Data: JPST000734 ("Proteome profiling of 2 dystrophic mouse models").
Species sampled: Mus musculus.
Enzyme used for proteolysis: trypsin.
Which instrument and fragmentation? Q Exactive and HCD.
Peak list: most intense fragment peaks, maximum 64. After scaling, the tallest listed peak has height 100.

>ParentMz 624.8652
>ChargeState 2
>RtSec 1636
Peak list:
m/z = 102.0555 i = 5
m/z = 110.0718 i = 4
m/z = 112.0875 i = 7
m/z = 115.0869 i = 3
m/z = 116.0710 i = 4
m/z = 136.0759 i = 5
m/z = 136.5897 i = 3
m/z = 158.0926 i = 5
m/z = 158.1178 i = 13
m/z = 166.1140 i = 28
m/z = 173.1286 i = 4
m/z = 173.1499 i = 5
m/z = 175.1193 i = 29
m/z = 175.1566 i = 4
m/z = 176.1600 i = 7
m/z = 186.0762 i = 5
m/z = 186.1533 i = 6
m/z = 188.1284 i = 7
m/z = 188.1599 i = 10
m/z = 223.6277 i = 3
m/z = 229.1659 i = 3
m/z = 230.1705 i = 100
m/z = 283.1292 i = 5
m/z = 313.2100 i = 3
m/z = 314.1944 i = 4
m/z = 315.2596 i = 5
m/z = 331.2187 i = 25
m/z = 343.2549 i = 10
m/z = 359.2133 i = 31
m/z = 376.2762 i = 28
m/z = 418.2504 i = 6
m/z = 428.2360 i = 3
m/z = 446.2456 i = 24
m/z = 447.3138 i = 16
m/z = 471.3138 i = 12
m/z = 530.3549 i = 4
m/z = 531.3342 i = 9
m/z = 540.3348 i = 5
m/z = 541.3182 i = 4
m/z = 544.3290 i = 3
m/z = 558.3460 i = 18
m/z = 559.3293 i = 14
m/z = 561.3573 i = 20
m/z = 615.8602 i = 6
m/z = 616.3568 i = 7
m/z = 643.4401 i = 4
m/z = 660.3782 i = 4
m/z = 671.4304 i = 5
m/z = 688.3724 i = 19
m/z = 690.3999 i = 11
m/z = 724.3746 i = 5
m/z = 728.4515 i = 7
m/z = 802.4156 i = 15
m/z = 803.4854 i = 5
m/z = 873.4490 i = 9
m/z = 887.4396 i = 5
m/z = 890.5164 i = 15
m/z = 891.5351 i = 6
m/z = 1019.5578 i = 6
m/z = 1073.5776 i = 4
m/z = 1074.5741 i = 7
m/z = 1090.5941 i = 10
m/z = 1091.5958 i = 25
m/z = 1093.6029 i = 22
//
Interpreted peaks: 376.28 = y1 +K[+229.1629] | 447.31 = y2 +A | 561.36 = y3 +N | 690.40 = y4 +E | 803.49 = y5 +L | 890.52 = y6 +S | 359.21 = b1 +[+229.1629]-E | 446.25 = b2 +S | 559.33 = b3 +L | 688.37 = b4 +E | 802.42 = b5 +N | 873.45 = b6 +A | 544.33 = y3-NH3 | 428.24 = b2-H2O | 541.32 = b3-H2O | 331.22 = a1 | 418.25 = a2 | 531.33 = a3 | 660.38 = a4 | 615.86 = precursor-H2O++ | 616.36 = precursor-NH3++ | 102.06 = imm. E | 230.17 = intact tag
Candidate: [+229.1629]-ESLENAK[+229.1629] - high, 99%
Modified residues: a TMT 6/10/11-plex tag on the N-terminus and a TMT 6/10/11-plex tag on K7
Calculated monoisotopic mass: 1247.7127 Da
Precursor mass error: +2.5 ppm
Share of listed intensity explained: 54%
Bond coverage: 6 of 6
Protein match: Dystonin (Dst, Q91ZU6)
Location: 2078-2084
Order not fixed by the main ion series: none